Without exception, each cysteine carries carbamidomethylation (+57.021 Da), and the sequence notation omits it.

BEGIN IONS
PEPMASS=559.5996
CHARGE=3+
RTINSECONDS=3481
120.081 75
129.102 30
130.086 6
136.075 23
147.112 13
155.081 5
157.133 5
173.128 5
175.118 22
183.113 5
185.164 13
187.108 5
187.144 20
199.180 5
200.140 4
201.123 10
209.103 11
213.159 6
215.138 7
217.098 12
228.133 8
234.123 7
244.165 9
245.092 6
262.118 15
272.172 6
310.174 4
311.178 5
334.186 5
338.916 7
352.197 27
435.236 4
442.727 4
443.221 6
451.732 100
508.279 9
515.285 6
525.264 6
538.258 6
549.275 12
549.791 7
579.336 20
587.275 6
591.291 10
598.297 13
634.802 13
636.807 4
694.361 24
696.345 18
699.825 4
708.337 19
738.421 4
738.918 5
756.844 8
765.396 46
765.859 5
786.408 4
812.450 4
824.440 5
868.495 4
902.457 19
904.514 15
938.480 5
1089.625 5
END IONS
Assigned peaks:
mz,ion
175.118,y1
549.275,y4
696.345,y5
824.440,y6
938.480,y7
591.291,y9^2
634.802,y10^2
708.337,y11^2
262.118,b2
525.264,y8-17^2
699.825,y11-17^2
756.844,y12-17^2
245.092,b2-17
234.123,a2
120.081,imm. F
Suggested sequence: FNFSDQNKFSTWR
Probability correct: 99%
Competing matches: none in contention
Mods: none | Elemental formula: C77H105N21O22 | Monoisotopic mass: 1675.7743 Da | Precursor error: +1.6 ppm | Matched intensity: 28% | Bonds covered: 8 of 12 | Protein match: Adenylosuccinate lyase (100124133, A0A7M7LMV5) | Location: 25-37 | Observed mass: 1675.777 Da | Order not fixed by the main ion series: F1-N2, D5-Q6, S10-W12

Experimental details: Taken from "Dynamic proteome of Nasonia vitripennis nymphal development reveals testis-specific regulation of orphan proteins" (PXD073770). Source organism: Nasonia vitripennis. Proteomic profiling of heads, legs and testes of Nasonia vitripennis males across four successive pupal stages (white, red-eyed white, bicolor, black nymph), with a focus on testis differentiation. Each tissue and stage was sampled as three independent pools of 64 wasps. Protease: trypsin. MS used: Q Exactive HF.